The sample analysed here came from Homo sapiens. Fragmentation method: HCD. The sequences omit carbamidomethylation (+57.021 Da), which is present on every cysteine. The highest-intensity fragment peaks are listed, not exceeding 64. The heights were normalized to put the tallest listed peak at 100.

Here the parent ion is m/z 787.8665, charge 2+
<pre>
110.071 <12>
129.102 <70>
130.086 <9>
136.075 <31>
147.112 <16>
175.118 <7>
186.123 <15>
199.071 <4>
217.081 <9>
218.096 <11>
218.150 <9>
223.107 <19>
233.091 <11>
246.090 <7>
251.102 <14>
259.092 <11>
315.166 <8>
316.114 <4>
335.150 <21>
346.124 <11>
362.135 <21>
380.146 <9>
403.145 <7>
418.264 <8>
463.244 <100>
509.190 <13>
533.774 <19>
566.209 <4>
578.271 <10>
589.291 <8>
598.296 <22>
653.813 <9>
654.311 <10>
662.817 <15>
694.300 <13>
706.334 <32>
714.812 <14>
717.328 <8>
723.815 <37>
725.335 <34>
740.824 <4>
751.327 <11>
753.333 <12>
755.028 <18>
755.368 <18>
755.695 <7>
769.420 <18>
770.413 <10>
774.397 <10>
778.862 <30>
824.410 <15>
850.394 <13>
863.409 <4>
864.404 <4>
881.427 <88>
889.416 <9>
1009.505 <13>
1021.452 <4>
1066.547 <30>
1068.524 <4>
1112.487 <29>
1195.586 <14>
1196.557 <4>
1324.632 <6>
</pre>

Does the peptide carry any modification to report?
No modification to report.

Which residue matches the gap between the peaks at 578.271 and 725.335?
The gap amounts to 147.064; the matching residue is phenylalanine (F) at residue mass 147.068.

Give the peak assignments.
* 463.244 = y3
* 881.427 = y7
* 129.102 = y1-H2O
* 725.335 = y5
* 706.334 = y12^2
* 136.075 = Imm-Y
* 1066.547 = y9
* 778.862 = prec-H2O^2
* 1112.487 = b10
* 598.296 = y10^2
* 362.135 = b3-H2O
* 223.107 = a2
* 533.774 = y9^2
* 147.112 = y1
* 824.410 = y6
* 662.817 = y11^2
* 186.123 = internal GK
* 714.812 = b12^2
* 251.102 = b2
* 1195.586 = y10
* 850.394 = b8
* 694.300 = b6
* 509.190 = b4
* 346.124 = internal SEE
* 233.091 = b2-H2O
* 259.092 = internal EE
* 751.327 = b7
* 578.271 = y4
* 654.311 = y11-NH3^2
* 380.146 = b3
* 217.081 = internal SE
* 653.813 = y11-H2O^2
* 130.086 = y1-NH3
* 315.166 = internal EGK
* 589.291 = y10-H2O^2
* 403.145 = internal SEEG
* 1324.632 = y11
* 566.209 = b5
* 199.071 = internal SE-H2O
* 864.404 = y7-NH3
* 863.409 = y7-H2O
* 316.114 = internal EEG

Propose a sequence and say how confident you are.
YSEEGKGVFDCRK
Assignment confidence: 99%
Not ruled out: none found